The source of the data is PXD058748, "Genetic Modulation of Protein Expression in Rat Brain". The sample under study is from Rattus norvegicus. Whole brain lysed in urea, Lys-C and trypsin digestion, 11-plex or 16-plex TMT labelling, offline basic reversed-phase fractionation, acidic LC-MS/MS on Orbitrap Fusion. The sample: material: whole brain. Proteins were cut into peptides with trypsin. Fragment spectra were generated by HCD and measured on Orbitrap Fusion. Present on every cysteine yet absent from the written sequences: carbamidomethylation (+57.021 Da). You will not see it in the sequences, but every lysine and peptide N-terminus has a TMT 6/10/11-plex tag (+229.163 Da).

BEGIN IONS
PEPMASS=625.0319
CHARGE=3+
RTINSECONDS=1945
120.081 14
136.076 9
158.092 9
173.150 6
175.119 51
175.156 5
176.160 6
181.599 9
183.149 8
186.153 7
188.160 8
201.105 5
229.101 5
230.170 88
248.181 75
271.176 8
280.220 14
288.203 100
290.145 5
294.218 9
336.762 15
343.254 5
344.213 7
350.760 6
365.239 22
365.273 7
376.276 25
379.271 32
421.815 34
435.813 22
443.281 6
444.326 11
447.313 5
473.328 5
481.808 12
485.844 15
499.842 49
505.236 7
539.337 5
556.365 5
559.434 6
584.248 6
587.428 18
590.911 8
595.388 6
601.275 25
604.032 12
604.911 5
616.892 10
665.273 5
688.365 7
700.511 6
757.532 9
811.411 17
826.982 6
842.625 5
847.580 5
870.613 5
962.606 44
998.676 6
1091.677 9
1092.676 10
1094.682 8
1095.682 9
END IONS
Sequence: KLGIQPIPM(+15.99)MDR [possible] / KLGIQPIPMM(+15.99)DR [possible]
From protein: cAMP and cAMP-inhibited cGMP 3',5'-cyclic phosphodiesterase 10A (Pde10a, Q9QYJ6)
Residues: 705-716
Protein's organism: Rattus norvegicus
Measured neutral mass: 1872.074 Da
Ions assigned under the best match: 230.170 (intact tag); 175.119 (y1); 499.842 (b5^2); 379.271 (b3^2); 601.275 (y5-CH4SO); 435.813 (b4^2); 587.428 (b1); 811.411 (y7-CH4SO); 757.532 (b3); 158.092 (y1-NH3); 294.218 (b1^2); 350.760 (b2^2); 559.434 (a1); 998.676 (b5); 700.511 (b2); 290.145 (y2); 604.911 (b7^2); 870.613 (b4); 842.625 (a4); 665.273 (y5)